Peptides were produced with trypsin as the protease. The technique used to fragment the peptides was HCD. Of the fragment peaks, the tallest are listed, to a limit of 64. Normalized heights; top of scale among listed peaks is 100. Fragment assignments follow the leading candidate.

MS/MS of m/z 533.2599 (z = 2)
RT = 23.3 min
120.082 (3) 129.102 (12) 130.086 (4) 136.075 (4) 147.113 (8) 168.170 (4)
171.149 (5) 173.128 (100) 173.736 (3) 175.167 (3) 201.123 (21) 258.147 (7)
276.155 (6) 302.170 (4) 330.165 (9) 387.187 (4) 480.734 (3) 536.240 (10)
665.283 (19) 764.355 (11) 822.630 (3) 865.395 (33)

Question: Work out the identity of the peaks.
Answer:
mz,ion
147.113,y1
276.155,y2
536.240,y4
665.283,y5
764.355,y6
865.395,y7
201.123,b2
302.170,b3
129.102,y1-H2O
130.086,y1-NH3
258.147,y2-H2O
387.187,y3-H2O
480.734,y8-H2O²⁺
173.128,a2
330.165,int(TVE)

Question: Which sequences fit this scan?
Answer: SITVEMEEK
Probability correct: 99%

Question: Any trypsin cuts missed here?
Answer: Missed cleavages: none.

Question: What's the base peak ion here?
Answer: m/z 173.128 is due to a2, that is, the first 2 residues (SI), charge 1+, minus CO.

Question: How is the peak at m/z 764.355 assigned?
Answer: m/z 764.355 is due to y6, that is, the last 6 residues (VEMEEK), charge 1+.